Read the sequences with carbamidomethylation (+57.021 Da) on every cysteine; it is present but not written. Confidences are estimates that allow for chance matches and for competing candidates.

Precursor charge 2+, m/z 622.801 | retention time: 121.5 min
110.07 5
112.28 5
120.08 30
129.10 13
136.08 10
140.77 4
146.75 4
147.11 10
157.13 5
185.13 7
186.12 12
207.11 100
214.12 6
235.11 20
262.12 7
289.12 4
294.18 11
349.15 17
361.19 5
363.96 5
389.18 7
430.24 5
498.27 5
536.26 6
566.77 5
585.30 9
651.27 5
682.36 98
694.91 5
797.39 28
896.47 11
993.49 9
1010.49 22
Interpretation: SFNVDPSGFFK 99%
Chemical formula: C59H81N13O17
Calculated mass: 1243.5873 Da
Matched intensity: 81%
Bond coverage: 8 of 10
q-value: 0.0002
Species: Saccharomyces cerevisiae
Order not fixed by the main ion series: S1-F2, G8-F9
Peak labels: 147.11 [y1], 294.18 [y2], 498.27 [y4], 585.30 [y5], 682.36 [y6], 797.39 [y7], 1010.49 [y9], 235.11 [b2], 349.15 [b3], 129.10 [y1-H2O], 207.11 [a2], 186.12 [NV-CO internal], 214.12 [NV internal], 262.12 [FN internal], 361.19 [FNV internal], 389.18 [PSGF internal], 120.08 [imm. F]

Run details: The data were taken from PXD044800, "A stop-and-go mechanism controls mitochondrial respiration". Species of origin: Saccharomyces cerevisiae. Mitochondria solubilised in digitonin for blue-native PAGE slices, or in Laemmli buffer for SDS-PAGE sections; in-gel tryptic digestion; nano-LC C18 reversed phase; Orbitrap Exploris 480, positive mode, data-dependent HCD MS/MS, label-free. Conditions of this sample: material: mitochondria. enzyme=trypsin. Acquisition was done on Orbitrap Exploris 480.